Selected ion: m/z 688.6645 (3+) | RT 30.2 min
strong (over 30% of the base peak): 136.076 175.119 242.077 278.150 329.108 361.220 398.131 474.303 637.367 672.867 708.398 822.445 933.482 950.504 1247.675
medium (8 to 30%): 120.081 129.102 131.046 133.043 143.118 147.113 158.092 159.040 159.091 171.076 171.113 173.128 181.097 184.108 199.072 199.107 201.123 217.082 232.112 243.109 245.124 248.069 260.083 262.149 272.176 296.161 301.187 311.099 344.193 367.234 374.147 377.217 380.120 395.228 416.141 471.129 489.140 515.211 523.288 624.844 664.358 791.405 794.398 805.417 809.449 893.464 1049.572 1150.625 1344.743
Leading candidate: (carb)-DTSC(cam)VNPPTVQNAYIVSR, probability 85%
Mods: carbamylation on the N-terminus and carbamidomethylation on C4; Mass error: -1.2 ppm; Explained intensity: 71%; Backbone bonds with an ion: 13 of 17; Protein match: Complement factor H (CFH, P08603); Neutral mass: 2062.972 Da; Order not shown by the fragments: T2-N6
Peak annotations: {"822.445": "y7", "637.367": "y5", "950.504": "y8", "708.398": "y6", "474.303": "y4", "672.867": "y12^2+", "1247.675": "y11", "175.119": "y1", "361.220": "y3", "136.076": "imm. Y", "242.077": "b2-H2O", "278.150": "internal PPT-H2O", "933.482": "y8-NH3", "329.108": "b3-H2O", "1150.625": "y10", "133.043": "imm. C(cam)", "1049.572": "y9", "159.040": "b1", "523.288": "internal PPTVQ", "171.113": "internal PT-CO", "262.149": "y2", "374.147": "internal C(cam)VN", "296.161": "internal PPT", "131.046": "a1", "489.140": "b4-H2O", "248.069": "internal SC(cam)", "181.097": "internal PT-H2O", "245.124": "y2-NH3", "199.107": "internal PT", "173.128": "internal TV-CO", "805.417": "y7-NH3", "158.092": "y1-NH3", "664.358": "y12-NH3^2+", "395.228": "internal PPTV", "243.109": "internal QN", "344.193": "y3-NH3", "201.123": "internal TV"}

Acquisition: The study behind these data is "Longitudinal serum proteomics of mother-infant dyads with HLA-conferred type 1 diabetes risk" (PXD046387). organism=Homo sapiens. Sample conditions: material: serum; clinical group: HLA-conferred type 1 diabetes risk; time: time of delivery. The enzyme used for digestion was trypsin. The instrument in this experiment was Q Exactive HF; ions were fragmented by HCD.